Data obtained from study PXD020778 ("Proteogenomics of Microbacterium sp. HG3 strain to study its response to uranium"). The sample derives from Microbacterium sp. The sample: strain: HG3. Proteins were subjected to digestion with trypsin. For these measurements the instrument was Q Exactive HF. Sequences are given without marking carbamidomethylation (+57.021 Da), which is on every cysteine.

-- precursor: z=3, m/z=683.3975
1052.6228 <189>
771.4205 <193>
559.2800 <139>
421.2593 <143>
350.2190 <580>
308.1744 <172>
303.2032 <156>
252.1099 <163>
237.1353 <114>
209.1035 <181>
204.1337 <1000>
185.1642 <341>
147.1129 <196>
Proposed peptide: VLHAVHNPKHEVTIGLVGK (probable)
Precursor neutral mass: 2047.171 Da
Assigned peaks: 147.11 -> y1, 185.16 -> a2, 204.13 -> y2, 209.10 -> HA internal, 237.14 -> VH internal, 252.11 -> HN internal, 303.20 -> y3, 308.17 -> HAV internal, 350.22 -> b3, 421.26 -> b4, 771.42 -> b7, 1052.62 -> y10